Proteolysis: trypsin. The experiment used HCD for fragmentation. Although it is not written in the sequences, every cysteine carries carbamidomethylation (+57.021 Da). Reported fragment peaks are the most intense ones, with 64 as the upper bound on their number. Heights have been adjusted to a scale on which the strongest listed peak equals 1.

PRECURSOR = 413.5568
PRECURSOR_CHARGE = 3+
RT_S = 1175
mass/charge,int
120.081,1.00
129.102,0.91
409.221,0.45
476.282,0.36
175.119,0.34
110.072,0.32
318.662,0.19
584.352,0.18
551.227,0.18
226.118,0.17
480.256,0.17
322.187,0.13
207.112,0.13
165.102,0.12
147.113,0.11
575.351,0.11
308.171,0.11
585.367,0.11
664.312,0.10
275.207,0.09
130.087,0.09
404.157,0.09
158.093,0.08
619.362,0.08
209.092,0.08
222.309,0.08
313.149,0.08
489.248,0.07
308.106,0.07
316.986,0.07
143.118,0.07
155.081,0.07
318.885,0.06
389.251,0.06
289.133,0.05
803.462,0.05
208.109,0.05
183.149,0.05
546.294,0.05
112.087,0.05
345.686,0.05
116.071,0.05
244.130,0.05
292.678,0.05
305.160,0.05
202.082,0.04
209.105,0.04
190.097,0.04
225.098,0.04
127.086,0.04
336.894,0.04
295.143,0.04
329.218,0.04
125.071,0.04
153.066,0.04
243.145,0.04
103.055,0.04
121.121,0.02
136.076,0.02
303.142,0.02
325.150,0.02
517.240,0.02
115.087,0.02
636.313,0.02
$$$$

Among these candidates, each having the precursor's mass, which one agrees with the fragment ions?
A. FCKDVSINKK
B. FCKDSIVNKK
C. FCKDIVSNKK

C. The counts of b and y ions that match are 7 for A, 7 for B and 10 for C.

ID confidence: confident
Peak labels:
120.08,F immonium
129.10,y1-H2O
476.28,y4
551.23,b4
147.11,y1
575.35,y5
664.31,b5
275.21,y2
130.09,y1-NH3
404.16,CKD internal
308.11,b2
389.25,y3
803.46,y7
546.29,y9²⁺
517.24,CKDI internal
636.31,a5